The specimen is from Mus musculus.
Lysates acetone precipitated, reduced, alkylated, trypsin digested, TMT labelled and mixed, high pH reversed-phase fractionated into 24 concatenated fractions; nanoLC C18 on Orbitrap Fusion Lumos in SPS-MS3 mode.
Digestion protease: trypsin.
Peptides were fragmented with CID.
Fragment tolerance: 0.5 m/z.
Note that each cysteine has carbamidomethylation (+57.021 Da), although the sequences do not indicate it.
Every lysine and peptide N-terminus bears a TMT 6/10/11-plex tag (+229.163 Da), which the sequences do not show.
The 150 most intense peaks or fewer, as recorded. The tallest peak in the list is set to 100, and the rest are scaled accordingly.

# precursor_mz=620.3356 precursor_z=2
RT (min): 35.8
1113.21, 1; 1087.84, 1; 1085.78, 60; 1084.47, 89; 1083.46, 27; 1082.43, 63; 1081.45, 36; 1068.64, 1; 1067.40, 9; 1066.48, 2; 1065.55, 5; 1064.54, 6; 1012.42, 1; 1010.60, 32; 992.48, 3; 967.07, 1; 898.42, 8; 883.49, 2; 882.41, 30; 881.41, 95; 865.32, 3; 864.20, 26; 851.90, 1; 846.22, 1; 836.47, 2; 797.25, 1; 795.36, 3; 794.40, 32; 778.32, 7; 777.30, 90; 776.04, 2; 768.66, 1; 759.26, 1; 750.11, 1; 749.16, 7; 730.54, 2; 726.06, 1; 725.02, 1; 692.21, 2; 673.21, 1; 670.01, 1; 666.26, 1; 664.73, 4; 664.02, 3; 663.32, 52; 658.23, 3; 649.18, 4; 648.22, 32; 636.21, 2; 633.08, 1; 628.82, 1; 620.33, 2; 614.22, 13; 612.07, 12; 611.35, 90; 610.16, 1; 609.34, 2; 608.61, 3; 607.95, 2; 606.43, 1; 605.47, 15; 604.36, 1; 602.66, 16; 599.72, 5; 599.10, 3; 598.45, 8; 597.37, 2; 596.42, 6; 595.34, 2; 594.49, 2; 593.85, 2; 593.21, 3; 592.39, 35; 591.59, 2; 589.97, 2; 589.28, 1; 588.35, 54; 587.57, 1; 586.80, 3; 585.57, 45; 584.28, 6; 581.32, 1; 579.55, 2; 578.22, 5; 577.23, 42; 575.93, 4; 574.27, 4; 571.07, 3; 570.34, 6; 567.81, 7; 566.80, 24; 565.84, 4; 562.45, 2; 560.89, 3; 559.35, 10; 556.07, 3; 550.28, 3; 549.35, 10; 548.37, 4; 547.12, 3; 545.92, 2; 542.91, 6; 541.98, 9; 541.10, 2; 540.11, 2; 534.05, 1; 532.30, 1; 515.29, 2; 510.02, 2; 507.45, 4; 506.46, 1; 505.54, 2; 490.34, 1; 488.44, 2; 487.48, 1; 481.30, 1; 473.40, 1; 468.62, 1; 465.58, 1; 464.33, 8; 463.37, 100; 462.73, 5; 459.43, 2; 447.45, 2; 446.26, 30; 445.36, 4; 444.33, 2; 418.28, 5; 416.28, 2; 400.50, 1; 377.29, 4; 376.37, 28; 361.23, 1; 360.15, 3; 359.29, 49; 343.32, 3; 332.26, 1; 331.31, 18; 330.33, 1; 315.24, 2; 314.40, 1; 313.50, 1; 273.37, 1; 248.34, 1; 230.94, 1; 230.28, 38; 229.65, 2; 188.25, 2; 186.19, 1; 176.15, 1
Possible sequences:
1) ESMAESK [99%]
Theoretical neutral mass: 1238.6582 Da
Share of listed intensity explained: 51%
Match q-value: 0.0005
Protein match: Protein O-GlcNAcase (Oga, Q9EQQ9)
Protein's organism: Mus musculus
Observed mass: 1238.657 Da
Residues whose order the peaks leave open: none
Peak identities:
376.37 y1
463.37 y2
592.39 y3
663.32 y4
794.40 y5
881.41 y6
359.29 b1
446.26 b2
577.23 b3
648.22 b4
777.30 b5
864.20 b6
574.27 y3-H2O
559.35 b3-H2O
331.31 a1
418.28 a2
549.35 a3
611.35 precursor-H2O^2
360.15 b1 isotope
377.29 y1 isotope
447.45 b2 isotope
464.33 y2 isotope
578.22 b3 isotope
593.21 y3 isotope
649.18 b4 isotope
778.32 b5 isotope
795.36 y5 isotope
865.32 b6 isotope
882.41 y6 isotope